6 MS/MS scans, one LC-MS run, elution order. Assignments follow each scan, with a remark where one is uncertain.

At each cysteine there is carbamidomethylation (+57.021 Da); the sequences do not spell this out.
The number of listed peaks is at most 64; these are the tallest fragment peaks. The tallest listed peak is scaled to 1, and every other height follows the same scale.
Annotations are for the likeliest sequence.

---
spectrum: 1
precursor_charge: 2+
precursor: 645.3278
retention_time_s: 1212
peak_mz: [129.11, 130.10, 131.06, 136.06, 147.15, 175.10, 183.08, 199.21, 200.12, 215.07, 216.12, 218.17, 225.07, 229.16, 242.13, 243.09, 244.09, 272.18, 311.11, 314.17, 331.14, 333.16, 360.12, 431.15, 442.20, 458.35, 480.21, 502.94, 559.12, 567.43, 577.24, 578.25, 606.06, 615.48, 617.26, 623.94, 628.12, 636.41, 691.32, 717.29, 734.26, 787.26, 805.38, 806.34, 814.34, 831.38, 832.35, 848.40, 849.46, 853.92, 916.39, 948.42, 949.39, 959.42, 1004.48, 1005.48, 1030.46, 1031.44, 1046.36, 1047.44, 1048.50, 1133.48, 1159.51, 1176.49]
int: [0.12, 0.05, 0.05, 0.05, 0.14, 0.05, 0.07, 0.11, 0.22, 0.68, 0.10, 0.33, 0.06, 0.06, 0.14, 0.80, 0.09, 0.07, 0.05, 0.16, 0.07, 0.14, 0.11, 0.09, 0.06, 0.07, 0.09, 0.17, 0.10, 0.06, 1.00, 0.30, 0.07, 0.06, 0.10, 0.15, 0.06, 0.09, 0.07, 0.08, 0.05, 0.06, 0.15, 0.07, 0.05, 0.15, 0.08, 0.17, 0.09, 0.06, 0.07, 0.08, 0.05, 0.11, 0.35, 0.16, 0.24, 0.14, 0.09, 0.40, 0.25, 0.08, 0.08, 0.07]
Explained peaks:
147.15,y1 +K
218.17,y2 +A
333.16,y3 +D
480.21,y4 +F
577.24,y5 +P
734.26,y6 +R(+0.98)
848.40,y7 +N
1047.44,y9 +AQ
1176.49,y10 +E
243.09,b2 +IE
314.17,b3 +A
442.20,b4 +Q
129.11,y1-18
200.12,y2-18
717.29,y6-17
831.38,y7-17
959.42,y8-17
1030.46,y9-17
1159.51,y10-17
225.07,b2-18
215.07,a2
636.41,precursor-18^2+
578.25,y5 isotope
832.35,y7-17 isotope
849.46,y7 isotope
1031.44,y9-17 isotope
1048.50,y9 isotope
Candidates:
1) IEAQNR(+0.98)PFDAK (0.90)
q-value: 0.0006 | Measured neutral mass: 1288.641 Da

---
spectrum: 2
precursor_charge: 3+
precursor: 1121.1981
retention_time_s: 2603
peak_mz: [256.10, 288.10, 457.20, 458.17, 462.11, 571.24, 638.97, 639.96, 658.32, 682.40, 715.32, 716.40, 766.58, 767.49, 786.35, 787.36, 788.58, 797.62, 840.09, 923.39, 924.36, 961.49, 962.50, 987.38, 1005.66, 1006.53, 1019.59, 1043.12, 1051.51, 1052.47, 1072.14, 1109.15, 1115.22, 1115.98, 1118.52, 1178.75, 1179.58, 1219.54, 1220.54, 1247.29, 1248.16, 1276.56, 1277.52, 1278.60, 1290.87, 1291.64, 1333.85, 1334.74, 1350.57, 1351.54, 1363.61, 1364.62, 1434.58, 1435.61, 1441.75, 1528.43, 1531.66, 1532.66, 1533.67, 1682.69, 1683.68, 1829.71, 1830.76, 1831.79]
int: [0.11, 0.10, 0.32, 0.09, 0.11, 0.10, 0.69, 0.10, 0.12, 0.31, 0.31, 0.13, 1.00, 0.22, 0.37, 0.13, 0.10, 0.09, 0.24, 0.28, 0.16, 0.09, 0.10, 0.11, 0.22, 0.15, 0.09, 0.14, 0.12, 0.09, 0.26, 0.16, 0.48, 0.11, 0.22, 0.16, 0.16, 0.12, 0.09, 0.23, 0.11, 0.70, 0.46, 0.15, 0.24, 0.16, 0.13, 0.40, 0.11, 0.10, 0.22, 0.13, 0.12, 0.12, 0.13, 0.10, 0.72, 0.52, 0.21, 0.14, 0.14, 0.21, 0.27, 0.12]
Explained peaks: nothing assigned
Candidates: unassigned
Measured neutral mass: 3360.572 Da

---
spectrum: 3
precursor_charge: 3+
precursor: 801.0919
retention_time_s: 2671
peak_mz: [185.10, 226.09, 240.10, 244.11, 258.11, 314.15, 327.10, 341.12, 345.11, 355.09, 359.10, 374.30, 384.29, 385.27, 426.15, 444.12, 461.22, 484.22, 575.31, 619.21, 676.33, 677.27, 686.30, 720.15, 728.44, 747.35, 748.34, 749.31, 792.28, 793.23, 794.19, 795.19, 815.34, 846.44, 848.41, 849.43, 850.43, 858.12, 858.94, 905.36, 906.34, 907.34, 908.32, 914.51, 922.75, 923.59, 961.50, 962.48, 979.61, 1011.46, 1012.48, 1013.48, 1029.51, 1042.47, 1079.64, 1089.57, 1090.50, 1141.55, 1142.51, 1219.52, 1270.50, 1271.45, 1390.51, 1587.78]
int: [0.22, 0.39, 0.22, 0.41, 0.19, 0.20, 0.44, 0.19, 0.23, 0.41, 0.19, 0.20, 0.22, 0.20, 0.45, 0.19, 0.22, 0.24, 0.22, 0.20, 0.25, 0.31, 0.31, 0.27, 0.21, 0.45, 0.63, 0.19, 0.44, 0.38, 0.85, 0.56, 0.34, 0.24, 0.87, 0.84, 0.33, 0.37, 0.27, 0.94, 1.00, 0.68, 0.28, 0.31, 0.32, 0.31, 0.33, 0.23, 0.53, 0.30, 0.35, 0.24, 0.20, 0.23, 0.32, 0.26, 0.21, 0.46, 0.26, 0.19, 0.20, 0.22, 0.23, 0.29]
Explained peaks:
619.21,y5
747.35,y6 +K
374.30,y6^2+
848.41,y7 +T
961.50,y8 +I
1089.57,y9 +Q
794.19,y14^2+
858.12,y15^2+ +K
922.75,y16^2+ +E
244.11,b2 +NE
345.11,b3 +T
444.12,b4 +V
686.30,b6 +IE
1012.48,b9 +KPT
226.09,b2-18
327.10,b3-18
426.15,b4-18
1011.46,b18-18^2+
720.15,b13^2+ or y19^3+
962.48,y8 isotope
1013.48,b9 isotope
1090.50,y9 isotope
Candidates:
1) NETVIEKPTDALQITKEEVSR at M+1 (0.45)
2) NETVIEKPTDALQ(+0.98)ITKEEVSR (0.35)
Either deamidation, or the instrument picked a heavier isotope.
Measured neutral mass: 2400.254 Da (M+1 peak)

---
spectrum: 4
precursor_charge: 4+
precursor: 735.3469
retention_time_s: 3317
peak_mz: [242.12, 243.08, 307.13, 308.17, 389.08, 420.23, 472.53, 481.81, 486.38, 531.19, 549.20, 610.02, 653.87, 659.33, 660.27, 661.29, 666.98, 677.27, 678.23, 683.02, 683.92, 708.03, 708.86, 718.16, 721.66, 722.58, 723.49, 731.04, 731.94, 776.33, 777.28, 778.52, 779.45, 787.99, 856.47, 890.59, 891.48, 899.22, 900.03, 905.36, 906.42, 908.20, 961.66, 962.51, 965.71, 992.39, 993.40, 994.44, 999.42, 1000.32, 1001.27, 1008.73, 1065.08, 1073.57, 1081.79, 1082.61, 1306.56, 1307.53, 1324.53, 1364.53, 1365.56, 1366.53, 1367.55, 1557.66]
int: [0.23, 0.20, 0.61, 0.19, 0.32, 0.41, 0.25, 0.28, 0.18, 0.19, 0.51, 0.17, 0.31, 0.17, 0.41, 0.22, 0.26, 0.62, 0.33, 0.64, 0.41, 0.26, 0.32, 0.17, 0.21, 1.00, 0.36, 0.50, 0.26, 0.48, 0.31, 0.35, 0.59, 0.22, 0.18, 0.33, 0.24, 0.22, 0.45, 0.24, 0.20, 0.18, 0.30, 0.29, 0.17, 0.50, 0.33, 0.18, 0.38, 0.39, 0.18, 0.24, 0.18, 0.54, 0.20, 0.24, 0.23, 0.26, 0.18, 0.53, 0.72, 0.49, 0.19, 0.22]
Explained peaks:
307.13,y2 +CK
420.23,y3 +L
549.20,y4 +E
677.27,y5 +Q
776.33,y6 +V
905.36,y7 +E
992.39,y8 +S
1364.53,y12
683.02,y12^2+
961.66,y17^2+
908.20,b16^2+
1081.79,b19^2+ +MSE
531.19,y4-18
659.33,y5-18
660.27,y5-17
1306.56,b11-17
778.52,b13-18^2+
389.08,b3-17 or y6^2+
721.66,b19^3+ or b12-18^2+
1307.53,b23-17^2+ or b23-18^2+
661.29,y5-17 isotope
678.23,y5 isotope
777.28,y6 isotope
993.40,y8 isotope
Candidates:
1) QNYLAEHCPPLHIPGSMSEVQELCK at M+1 (0.45)
2) QN(+0.98)YLAEHCPPLHIPGSMSEVQELCK (0.25)
3) Q(+0.98)NYLAEHCPPLHIPGSMSEVQELCK (0.10)
Measured neutral mass: 2937.358 Da (M+1 peak)

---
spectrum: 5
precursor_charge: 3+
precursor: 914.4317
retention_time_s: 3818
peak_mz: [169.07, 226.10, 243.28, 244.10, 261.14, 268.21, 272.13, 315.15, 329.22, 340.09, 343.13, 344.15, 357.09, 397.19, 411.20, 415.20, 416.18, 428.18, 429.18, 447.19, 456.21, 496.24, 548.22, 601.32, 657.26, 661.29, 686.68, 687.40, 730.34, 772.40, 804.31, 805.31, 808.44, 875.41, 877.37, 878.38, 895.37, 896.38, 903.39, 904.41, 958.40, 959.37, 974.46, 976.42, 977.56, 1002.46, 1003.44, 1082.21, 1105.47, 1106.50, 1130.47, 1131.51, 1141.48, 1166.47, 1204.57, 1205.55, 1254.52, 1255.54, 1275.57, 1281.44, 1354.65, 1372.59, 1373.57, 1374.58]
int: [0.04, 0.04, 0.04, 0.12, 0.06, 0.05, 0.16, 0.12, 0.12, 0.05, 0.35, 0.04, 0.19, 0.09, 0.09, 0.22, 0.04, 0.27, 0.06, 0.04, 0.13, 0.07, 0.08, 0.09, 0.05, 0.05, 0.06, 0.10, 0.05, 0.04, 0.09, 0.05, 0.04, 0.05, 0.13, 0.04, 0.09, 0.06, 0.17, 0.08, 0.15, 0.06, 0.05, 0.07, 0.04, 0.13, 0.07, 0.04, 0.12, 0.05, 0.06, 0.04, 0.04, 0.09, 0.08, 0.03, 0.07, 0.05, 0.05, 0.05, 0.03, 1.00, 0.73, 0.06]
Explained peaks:
261.14,y2 +NK
447.19,y4 +AD
548.22,y5 +T
661.29,y6 +L
808.44,y7 +F
895.37,y8 +S
1141.48,y10 +N(+0.98)M
415.20,b3 +REE
272.13,b4^2+ +Q
657.26,b5 +N
329.22,b5^2+
804.31,b6 +F
903.39,b7 +V
1002.46,b8 +V
1130.47,b9 +Q
687.40,b11^2+ +NE
244.10,y2-17
877.37,y8-18
397.19,b3-18
958.40,b16-18^2+
875.41,a7
974.46,a8
416.18,b3 isotope
805.31,b6 isotope
896.38,y8 isotope
904.41,b7 isotope
1003.44,b8 isotope
1131.51,b9 isotope
Candidates:
1) REEQNFVVQNEINN(+0.98)MSFLTADNK (0.70)
2) REEQNFVVQNEIN(+0.98)NMSFLTADNK (0.20)
The doubt is over which residue is modified.
Measured neutral mass: 2740.273 Da

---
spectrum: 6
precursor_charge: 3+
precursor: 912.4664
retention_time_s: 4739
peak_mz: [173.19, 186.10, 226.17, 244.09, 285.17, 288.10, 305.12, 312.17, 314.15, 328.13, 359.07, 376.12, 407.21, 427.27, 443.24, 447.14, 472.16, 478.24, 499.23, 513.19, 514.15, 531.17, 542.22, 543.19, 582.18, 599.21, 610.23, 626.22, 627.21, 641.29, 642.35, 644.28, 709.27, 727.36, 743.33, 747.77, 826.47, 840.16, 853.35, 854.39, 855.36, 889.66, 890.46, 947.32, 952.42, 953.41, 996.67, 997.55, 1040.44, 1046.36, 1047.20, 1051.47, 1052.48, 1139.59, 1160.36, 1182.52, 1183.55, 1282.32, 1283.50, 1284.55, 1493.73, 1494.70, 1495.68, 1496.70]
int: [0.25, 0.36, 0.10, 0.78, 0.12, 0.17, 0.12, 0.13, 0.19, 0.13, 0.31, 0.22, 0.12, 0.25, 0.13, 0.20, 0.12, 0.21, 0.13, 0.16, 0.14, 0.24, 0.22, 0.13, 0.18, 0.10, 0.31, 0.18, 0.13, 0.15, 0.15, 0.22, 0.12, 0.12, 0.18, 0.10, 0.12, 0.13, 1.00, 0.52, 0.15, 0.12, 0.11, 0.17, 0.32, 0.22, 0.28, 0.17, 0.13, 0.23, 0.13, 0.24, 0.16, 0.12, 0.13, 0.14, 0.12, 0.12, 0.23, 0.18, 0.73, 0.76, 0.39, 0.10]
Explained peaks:
244.09,y2 +PK
407.21,y3 +Y
478.24,y4 +A
853.35,y7 +PYD
427.27,y7^2+
952.42,y8 +V
1051.47,y9 +V
1182.52,y10 +M
1283.50,y11 +T
642.35,y11^2+
1493.73,y13 +PL
747.77,y13^2+
840.16,y15^2+ +GK
889.66,y16^2+ +V
947.32,y17^2+ +D
996.67,y18^2+ +V
1046.36,y19^2+ +V
1160.36,y21^2+ +DL
173.19,b2 +TA
288.10,b3 +D
531.17,b5 +QD
644.28,b6 +L
743.33,b7 +V
226.17,y2-18
513.19,b5-18
626.22,b6-18
854.39,y7 isotope
953.41,y8 isotope
1052.48,y9 isotope
1183.55,y10 isotope
1284.55,y11 isotope
1494.70,y13 isotope
Candidates:
1) TADQDLVVDVGKPLTMVVPYDAYPK at M+1 (0.30)
Measured neutral mass: 2734.377 Da (M+1 peak)

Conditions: Sample species: Homo sapiens. The protease here was trypsin. Run on Orbitrap Fusion Lumos, fragmented with HCD. Fragment tolerance: 0.5 m/z.